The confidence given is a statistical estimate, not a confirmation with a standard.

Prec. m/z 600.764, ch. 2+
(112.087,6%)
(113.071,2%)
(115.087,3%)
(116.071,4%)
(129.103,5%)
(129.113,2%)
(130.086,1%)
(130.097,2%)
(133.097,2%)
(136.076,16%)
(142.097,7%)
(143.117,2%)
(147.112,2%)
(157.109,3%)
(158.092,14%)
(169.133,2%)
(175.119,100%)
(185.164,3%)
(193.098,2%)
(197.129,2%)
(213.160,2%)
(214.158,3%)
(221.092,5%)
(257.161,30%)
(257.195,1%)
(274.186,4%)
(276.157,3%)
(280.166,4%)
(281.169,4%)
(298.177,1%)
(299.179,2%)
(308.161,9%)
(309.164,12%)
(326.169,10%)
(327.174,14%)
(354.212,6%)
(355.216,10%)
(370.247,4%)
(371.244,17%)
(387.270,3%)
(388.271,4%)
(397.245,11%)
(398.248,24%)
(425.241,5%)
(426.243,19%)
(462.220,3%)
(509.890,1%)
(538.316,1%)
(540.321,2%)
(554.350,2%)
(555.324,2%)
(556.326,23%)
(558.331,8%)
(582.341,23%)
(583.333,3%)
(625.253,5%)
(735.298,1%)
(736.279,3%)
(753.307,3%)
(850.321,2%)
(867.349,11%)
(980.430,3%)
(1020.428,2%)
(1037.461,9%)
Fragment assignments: 147.112 y1 +K, 276.157 y2 +E, 462.220 y4 +AD, 625.253 y5 +M[+31.9898], 753.307 y6 +Q, 867.349 y7 +N, 980.430 y8 +L, 1037.461 y9 +G, 221.092 b2 +YG, 129.103 y1-H2O, 130.086 y1-NH3, 735.298 y6-H2O, 736.279 y6-NH3, 850.321 y7-NH3, 1020.428 y9-NH3, 193.098 a2, 136.076 Imm-Y
Candidate peptides:
1. YGLNQM[+31.9898]ADEK (confidence 40%)
Measured neutral mass: 1199.513 Da

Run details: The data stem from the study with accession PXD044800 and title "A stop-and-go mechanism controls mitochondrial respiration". Material from Saccharomyces cerevisiae was analysed. Mitochondria solubilised in digitonin for blue-native PAGE slices, or in Laemmli buffer for SDS-PAGE sections; in-gel tryptic digestion; nano-LC C18 reversed phase; Orbitrap Exploris 480, positive mode, data-dependent HCD MS/MS, label-free. Conditions of this sample: material: mitochondria. The digesting enzyme was trypsin. The spectra were recorded on Orbitrap Exploris 480.